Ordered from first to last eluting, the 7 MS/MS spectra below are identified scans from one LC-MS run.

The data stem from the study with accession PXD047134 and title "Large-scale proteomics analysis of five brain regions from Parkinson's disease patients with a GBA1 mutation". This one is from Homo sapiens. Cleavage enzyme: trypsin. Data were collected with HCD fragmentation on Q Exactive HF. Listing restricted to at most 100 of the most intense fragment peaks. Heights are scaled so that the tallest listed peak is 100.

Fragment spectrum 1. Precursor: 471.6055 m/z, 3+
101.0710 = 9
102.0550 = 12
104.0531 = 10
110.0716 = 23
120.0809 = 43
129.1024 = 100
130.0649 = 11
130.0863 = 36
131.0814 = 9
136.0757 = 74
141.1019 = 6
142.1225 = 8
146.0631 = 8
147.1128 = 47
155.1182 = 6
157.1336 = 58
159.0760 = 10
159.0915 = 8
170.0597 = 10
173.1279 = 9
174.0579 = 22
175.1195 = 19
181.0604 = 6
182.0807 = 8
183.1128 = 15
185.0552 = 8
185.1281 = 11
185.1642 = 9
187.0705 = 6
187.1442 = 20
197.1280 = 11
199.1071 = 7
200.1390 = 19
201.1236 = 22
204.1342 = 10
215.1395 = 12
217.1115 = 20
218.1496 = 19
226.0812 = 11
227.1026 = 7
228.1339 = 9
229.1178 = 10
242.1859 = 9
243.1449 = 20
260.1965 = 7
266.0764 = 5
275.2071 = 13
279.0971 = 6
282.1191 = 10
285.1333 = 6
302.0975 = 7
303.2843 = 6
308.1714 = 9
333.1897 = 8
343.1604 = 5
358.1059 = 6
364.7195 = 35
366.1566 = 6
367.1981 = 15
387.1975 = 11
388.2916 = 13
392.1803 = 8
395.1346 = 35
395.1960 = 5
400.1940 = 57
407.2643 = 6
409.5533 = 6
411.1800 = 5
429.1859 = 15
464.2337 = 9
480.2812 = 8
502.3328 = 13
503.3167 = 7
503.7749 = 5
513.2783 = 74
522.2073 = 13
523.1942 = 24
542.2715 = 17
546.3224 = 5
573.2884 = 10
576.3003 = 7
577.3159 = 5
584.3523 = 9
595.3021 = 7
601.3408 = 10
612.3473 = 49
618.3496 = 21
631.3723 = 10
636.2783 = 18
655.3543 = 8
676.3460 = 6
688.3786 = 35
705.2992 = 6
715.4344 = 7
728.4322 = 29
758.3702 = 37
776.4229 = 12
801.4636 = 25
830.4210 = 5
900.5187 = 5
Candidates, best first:
  RQDIVLSGHFIK - 99%
Monoisotopic mass: 1411.7936 Da
Mass error: +0.8 ppm
Bond coverage: 8 of 11
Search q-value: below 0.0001
Source protein: Kinesin-like protein KIF1A (KIF1A, Q12756)
Taxon: Homo sapiens
Precursor neutral mass: 1411.795 Da
Explained peaks: imm Q 101.0710 | imm H 110.0716 | imm F 120.0809 | y1-H2O 129.1024 | y1-NH3 130.0863 | y1 147.1128 | y3^2 204.1342 | y2-H2O 242.1859 | y2 260.1965 | internal-SGH 282.1191 | b3 400.1940 | y3 407.2643 | internal-SGHF 429.1859 | b9^2 503.7749 | b4 513.2783 | b10^2 577.3159 | a5 584.3523 | y5 601.3408 | b5 612.3473 | y6 688.3786 | y7 801.4636
Likely also present: AIYDIYGK/2 at m/z 471.75, with b2 185.1281 | y3 367.1981 | y4 480.2812 | b5 576.3003 | y6 758.3702

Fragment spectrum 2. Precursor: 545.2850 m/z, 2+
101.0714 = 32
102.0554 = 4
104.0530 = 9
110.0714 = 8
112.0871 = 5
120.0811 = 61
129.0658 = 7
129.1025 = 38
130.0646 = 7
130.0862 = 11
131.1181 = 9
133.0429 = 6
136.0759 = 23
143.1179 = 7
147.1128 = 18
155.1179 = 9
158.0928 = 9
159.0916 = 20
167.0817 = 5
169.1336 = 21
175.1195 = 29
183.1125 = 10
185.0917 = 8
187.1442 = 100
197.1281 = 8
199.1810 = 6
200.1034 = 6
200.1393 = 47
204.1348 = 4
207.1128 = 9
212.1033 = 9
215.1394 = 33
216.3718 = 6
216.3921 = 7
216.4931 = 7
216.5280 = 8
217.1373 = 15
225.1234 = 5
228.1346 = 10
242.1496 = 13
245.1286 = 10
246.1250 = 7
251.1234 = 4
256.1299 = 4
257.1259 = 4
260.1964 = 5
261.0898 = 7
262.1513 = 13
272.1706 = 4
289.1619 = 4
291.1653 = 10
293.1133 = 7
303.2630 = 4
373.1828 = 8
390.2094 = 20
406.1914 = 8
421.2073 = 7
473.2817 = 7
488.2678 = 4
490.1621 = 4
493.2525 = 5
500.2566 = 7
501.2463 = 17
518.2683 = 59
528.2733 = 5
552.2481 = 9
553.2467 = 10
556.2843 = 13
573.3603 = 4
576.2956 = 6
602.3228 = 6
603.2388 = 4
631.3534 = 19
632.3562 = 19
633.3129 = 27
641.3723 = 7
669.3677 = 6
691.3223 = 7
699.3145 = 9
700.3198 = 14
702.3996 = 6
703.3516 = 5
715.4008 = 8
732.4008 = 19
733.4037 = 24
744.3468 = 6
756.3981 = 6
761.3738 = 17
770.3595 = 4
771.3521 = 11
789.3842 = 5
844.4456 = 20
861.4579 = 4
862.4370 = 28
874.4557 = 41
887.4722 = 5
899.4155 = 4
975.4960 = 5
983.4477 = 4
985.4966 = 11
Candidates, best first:
  NLC(cam)EEALLK - 90%
Monoisotopic mass: 1088.5536 Da
Mass error: +1.7 ppm
Bond coverage: 6 of 8
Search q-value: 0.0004
Source protein: Armadillo repeat-containing protein 1 (ARMC1, Q9NVT9)
Taxon: Homo sapiens
Precursor neutral mass: 1088.555 Da
Explained peaks: imm E 102.0554 | y1-H2O 129.1025 | y1-NH3 130.0862 | imm C(cam) 133.0429 | y1 147.1128 | a2 200.1393 | b2 228.1346 | y2 260.1964 | y8^2 488.2678 | y5 573.3603 | y6 702.3996 | y7 862.4370
Likely also present: KYEMFAQTLQQSR/3 at m/z 543.94, with y1 175.1195 | y2 262.1513 | y3 390.2094 | b3 421.2073 | y4 518.2683 | b4 552.2481 | y5 631.3534 | b5 699.3145 | y6 732.4008 | b6 770.3595

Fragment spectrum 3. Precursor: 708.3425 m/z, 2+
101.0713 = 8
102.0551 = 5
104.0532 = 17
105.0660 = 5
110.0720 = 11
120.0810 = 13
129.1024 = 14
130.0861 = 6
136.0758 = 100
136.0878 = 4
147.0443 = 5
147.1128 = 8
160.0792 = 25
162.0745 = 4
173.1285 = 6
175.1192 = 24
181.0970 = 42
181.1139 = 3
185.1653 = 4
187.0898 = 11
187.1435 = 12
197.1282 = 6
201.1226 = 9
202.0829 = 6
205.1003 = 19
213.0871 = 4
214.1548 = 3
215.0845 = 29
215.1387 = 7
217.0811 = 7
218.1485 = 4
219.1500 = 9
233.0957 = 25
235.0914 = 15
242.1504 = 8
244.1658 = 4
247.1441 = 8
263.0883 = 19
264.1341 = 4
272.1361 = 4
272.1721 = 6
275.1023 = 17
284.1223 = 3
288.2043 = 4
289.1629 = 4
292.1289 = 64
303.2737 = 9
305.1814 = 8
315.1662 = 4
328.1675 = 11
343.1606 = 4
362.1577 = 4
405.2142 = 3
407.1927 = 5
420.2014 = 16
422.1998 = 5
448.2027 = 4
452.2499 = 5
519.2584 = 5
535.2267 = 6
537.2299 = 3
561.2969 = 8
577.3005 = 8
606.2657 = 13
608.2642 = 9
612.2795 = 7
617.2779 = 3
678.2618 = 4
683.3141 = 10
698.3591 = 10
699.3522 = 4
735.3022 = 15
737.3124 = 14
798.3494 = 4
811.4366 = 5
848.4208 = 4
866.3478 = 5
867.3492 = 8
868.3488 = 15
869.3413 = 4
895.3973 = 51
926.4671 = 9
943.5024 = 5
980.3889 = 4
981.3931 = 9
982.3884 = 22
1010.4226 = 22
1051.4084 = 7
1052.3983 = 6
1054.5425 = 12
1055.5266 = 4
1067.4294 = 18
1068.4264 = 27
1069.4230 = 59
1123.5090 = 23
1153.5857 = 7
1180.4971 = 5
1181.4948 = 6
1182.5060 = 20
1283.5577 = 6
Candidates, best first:
  MMVQDLHSALDR - 90%
Monoisotopic mass: 1414.6697 Da
Mass error: +0.5 ppm
Bond coverage: 7 of 11
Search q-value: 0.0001
Source protein: Phosphatidylinositol 4-kinase alpha (PI4KA, P42356)
Taxon: Homo sapiens
Precursor neutral mass: 1414.670 Da
Explained peaks: imm Q 101.0713 | imm M 104.0532 | imm H 110.0720 | y1 175.1192 | a2 235.0914 | b2 263.0883 | y2-H2O 272.1361 | b3 362.1577 | y9-NH3^2 519.2584 | y5 561.2969 | y10^2 577.3005 | b11-H2O^2 612.2795 | y6 698.3591 | y7 811.4366 | y8 926.4671 | y9 1054.5425 | y10 1153.5857
Likely also present: YQIDPDAC(cam)FSAK/2 at m/z 707.82, with y1 147.1128 | y2 218.1485 | b2 292.1289 | y3 305.1814 | b3 405.2142 | y4 452.2499 | y6 683.3141 | y7 798.3494 | y8 895.3973 | y9 1010.4226 | y10 1123.5090

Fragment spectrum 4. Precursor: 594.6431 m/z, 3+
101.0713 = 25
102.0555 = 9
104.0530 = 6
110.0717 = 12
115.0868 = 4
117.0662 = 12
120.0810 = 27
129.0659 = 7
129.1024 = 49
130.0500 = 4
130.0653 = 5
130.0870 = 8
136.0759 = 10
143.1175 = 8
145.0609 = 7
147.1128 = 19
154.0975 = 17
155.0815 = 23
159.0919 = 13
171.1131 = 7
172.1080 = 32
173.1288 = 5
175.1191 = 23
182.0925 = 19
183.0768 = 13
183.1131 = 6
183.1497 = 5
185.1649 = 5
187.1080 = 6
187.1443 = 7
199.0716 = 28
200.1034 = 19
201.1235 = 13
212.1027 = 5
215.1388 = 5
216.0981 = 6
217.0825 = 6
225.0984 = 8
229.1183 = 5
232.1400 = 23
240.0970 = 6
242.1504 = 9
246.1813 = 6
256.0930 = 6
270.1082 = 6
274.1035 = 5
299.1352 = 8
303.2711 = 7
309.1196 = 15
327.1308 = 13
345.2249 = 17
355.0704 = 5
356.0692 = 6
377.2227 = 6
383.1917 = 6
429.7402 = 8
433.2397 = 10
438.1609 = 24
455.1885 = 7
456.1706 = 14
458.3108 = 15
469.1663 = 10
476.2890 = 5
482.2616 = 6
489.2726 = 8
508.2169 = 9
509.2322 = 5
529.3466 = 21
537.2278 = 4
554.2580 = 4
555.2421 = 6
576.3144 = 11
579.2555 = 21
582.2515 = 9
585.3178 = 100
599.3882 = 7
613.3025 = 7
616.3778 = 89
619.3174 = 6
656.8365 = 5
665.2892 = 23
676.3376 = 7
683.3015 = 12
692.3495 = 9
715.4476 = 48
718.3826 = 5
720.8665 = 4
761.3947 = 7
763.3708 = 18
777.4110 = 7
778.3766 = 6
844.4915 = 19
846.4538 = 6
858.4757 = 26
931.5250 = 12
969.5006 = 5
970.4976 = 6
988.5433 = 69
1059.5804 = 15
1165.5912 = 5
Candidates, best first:
  SHDEITIQPGDIVMVK - 90%
Monoisotopic mass: 1780.9029 Da
Mass error: +2.5 ppm
Bond coverage: 9 of 15
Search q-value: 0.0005
Source protein: Intersectin-1 (ITSN1, Q15811)
Taxon: Homo sapiens
Precursor neutral mass: 1780.907 Da
Explained peaks: imm Q 101.0713 | imm E 102.0555 | imm M 104.0530 | imm H 110.0717 | y1-H2O 129.1024 | y1-NH3 130.0870 | y1 147.1128 | b2 225.0984 | y2 246.1813 | y3 377.2227 | y8^2 429.7402 | b4 469.1663 | y4 476.2890 | a5 554.2580 | b5 582.2515 | b6-H2O 665.2892 | b6 683.3015 | b7-H2O 778.3766 | y8 858.4757 | y9-NH3 969.5006

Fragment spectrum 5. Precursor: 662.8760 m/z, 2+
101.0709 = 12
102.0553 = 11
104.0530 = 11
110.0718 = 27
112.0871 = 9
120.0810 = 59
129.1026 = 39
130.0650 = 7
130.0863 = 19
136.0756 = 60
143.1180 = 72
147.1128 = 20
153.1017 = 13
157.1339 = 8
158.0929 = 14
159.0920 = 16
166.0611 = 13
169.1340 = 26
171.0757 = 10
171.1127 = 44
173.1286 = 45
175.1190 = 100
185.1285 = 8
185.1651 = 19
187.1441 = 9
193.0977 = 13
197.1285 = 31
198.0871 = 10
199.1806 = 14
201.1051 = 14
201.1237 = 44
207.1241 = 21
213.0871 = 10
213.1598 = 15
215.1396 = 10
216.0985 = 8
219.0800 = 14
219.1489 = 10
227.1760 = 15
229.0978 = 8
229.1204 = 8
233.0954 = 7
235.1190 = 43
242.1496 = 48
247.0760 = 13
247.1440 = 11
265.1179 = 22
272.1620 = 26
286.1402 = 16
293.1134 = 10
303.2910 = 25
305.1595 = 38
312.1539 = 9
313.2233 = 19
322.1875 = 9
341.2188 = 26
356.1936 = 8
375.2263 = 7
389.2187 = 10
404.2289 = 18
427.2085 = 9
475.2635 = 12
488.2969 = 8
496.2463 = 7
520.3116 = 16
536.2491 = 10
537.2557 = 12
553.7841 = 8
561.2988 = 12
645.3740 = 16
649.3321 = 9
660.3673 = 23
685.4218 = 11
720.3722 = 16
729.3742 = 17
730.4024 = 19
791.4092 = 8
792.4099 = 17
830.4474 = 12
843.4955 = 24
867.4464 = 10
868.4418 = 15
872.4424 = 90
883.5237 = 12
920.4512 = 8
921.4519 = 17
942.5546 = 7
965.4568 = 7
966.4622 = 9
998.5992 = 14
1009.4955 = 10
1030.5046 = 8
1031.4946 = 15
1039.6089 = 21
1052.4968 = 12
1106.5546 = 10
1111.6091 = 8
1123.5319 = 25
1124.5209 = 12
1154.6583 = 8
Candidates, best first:
  GIDPVINQIIDK - 99%
Monoisotopic mass: 1323.7398 Da
Mass error: -1.8 ppm
Bond coverage: 7 of 11
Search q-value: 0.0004
Source protein: Glypican-5 (GPC5, P78333)
Taxon: Homo sapiens
Precursor neutral mass: 1323.737 Da
Explained peaks: imm Q 101.0709 | y1-H2O 129.1026 | y1-NH3 130.0863 | a2 143.1180 | y1 147.1128 | b2-H2O 153.1017 | b2 171.1127 | b3 286.1402 | y3 375.2263 | y9^2 520.3116 | y6 730.4024 | y7 843.4955 | y8 942.5546 | y9 1039.6089 | y10 1154.6583

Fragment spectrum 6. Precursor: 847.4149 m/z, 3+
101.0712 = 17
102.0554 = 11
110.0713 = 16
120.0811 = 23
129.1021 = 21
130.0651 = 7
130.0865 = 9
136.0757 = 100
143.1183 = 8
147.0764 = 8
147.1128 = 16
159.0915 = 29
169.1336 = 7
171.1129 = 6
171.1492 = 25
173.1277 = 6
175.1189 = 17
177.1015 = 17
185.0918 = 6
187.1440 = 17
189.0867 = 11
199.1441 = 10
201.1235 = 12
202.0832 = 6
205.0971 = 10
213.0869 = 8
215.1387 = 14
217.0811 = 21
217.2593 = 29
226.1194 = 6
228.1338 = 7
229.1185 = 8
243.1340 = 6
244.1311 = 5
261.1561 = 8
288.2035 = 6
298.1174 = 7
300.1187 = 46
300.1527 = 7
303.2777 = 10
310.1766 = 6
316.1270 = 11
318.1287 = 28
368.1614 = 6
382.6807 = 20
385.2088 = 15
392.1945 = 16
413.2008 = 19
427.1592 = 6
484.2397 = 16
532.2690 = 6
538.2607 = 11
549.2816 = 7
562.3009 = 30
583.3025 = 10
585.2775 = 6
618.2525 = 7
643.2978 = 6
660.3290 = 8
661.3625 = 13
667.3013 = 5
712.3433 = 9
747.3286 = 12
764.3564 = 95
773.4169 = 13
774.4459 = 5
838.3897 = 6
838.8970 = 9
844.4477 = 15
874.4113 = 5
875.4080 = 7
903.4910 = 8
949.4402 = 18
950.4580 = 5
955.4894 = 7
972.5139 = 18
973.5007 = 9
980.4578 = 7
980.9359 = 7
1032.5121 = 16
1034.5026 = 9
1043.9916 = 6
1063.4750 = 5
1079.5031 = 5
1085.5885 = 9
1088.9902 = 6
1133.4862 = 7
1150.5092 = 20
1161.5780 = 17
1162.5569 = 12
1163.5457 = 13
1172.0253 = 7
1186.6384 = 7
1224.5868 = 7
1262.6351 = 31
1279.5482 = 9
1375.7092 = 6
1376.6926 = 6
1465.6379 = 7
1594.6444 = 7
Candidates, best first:
  VVQEENQHMQMTIQALQDELR - 99%
Monoisotopic mass: 2539.2159 Da
Mass error: +2.7 ppm
Bond coverage: 11 of 20
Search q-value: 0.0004
Source protein: ELKS/Rab6-interacting/CAST family member 1 (ERC1, Q8IUD2)
Taxon: Homo sapiens
Precursor neutral mass: 2539.223 Da
Explained peaks: imm Q 101.0712 | imm E 102.0554 | imm H 110.0713 | a2 171.1492 | y1 175.1189 | b2 199.1441 | y2 288.2035 | b3-NH3 310.1766 | y4 532.2690 | b5 585.2775 | y5-NH3 643.2978 | y5 660.3290 | y6 773.4169 | y7 844.4477 | b15-H2O^2 875.4080 | y8-NH3 955.4894 | y8 972.5139 | y9 1085.5885 | y19-H2O^2 1162.5569 | y10 1186.6384
Likely also present: SETITEEELVGLMNK/2 at m/z 846.92, with y1 147.1128 | b2 217.0811 | y2 261.1561 | b3 318.1287 | y3 392.1945 | y5 562.3009 | y8 903.4910 | y10 1161.5780 | y12 1375.7092

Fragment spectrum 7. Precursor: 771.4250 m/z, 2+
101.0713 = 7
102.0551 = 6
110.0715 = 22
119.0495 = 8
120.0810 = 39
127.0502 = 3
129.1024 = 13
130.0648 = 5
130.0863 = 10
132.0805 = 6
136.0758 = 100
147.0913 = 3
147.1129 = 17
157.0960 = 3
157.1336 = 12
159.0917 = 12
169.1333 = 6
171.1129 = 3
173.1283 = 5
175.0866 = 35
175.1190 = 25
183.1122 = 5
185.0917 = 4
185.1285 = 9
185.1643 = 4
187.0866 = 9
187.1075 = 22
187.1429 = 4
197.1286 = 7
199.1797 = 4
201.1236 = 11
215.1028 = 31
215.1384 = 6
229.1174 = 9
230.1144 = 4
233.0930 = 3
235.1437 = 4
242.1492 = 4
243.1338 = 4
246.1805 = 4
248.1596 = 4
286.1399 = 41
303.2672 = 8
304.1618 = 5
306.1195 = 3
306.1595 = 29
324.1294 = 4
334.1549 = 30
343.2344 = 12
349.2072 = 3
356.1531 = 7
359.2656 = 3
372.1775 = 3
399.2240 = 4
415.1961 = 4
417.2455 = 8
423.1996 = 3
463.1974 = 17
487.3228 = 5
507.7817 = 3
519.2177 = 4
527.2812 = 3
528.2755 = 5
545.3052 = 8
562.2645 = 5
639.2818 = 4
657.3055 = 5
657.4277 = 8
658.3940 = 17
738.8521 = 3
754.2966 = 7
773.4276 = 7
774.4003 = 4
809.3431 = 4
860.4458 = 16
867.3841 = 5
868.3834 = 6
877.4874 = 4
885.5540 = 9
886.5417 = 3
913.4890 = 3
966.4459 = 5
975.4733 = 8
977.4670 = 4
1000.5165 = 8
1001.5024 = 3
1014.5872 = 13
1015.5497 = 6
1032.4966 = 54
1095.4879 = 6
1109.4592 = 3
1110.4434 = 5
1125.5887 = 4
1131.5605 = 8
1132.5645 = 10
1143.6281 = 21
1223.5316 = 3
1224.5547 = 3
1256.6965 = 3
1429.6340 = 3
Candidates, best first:
  DVAIEEIDGLQLVK - 99%
Monoisotopic mass: 1540.8348 Da
Mass error: +0.4 ppm
Bond coverage: 10 of 13
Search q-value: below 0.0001
Source protein: Voltage-dependent calcium channel subunit alpha-2/delta-3 (CACNA2D3, Q8IZS8)
Taxon: Homo sapiens
Precursor neutral mass: 1540.835 Da
Explained peaks: imm Q 101.0713 | imm E 102.0551 | y1-H2O 129.1024 | y1-NH3 130.0863 | y1 147.1129 | a2 187.1075 | b2 215.1028 | y2 246.1805 | b3 286.1399 | y3 359.2656 | internal-IEE 372.1775 | b4 399.2240 | y4 487.3228 | b5 528.2755 | b6 657.3055 | y6 657.4277 | y8 885.5540 | y9 1014.5872 | y10 1143.6281 | y11 1256.6965
Likely also present: FWEVISDEHGIDPSGNYVGDSDLQLER/4 at m/z 770.11, with y1 175.1190 | y2 304.1618 | b2 334.1549 | y3 417.2455 | b3 463.1974 | y4 545.3052 | b4 562.2645 | y7 860.4458 | y8 975.4733 | y9 1032.4966 | y10 1131.5605